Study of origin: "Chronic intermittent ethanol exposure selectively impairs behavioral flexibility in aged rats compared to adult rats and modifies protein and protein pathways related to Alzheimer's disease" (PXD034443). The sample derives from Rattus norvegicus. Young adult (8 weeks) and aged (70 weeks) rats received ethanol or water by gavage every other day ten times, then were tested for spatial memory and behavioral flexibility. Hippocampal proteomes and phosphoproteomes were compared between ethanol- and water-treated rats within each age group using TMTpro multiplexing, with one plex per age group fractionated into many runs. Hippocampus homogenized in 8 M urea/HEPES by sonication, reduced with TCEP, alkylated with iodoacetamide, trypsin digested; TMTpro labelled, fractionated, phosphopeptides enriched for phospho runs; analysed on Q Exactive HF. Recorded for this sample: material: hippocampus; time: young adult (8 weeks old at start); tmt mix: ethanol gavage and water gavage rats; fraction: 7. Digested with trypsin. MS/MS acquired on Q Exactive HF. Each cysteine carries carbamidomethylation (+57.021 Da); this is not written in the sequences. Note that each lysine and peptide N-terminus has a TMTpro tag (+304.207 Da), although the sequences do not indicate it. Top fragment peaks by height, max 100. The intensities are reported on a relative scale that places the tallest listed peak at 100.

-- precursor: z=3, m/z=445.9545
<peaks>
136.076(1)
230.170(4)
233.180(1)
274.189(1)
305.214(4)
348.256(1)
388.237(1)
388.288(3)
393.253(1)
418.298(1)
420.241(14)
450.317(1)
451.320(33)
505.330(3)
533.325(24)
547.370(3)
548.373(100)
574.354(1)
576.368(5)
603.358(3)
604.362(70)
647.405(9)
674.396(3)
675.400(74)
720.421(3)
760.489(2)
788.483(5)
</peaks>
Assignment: DLAAIPK
Estimated confidence: 0.60
Other candidates: DLAALPK (0.40)
Mass alone cannot separate the I and L versions.
Fragment ions (first sequence): intact tag (305.214) | b1 (420.241) | y1 (451.320) | a2 (505.330) | b2 (533.325) | y2 (548.373) | a3 (576.368) | b3 (604.362) | a4 (647.405) | b4 (675.400) | a5 (760.489) | b5 (788.483)